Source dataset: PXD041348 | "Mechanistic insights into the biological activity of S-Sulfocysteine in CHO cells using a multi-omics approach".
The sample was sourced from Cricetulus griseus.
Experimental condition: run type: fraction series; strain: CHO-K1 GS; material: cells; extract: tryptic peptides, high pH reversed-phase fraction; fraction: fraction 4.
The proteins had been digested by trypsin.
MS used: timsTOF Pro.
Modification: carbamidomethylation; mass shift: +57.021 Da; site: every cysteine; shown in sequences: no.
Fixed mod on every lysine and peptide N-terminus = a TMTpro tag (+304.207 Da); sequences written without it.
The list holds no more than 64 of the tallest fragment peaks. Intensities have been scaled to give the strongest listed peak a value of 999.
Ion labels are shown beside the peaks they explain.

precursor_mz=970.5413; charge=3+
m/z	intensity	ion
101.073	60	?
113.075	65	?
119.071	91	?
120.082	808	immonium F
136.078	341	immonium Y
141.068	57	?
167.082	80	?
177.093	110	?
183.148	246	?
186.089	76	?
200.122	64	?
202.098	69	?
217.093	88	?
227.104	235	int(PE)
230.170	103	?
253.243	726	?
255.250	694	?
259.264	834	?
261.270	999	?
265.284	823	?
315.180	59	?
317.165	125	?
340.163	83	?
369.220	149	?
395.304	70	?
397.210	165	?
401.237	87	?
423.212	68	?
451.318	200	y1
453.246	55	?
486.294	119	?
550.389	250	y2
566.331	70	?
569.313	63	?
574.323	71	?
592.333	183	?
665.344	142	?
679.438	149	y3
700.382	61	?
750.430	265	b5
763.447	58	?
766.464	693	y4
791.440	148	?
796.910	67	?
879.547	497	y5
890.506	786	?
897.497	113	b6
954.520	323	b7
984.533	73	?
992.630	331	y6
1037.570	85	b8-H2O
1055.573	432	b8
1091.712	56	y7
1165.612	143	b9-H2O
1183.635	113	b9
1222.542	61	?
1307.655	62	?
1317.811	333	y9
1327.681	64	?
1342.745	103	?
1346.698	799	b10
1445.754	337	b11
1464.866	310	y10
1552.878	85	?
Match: SLSGTFGTQYVFPEVLLSEVK
Est. probability: 0.99
Calculated mass: 2908.6083 Da; Precursor error: -2.1 ppm; Explained intensity: 45%; Bond coverage: 15 of 20; Protein match: Pantetheinase (Vnn1, G3I740); Termini: one end was not made by the enzyme; Order not shown by the fragments: S1-T5, P13-E14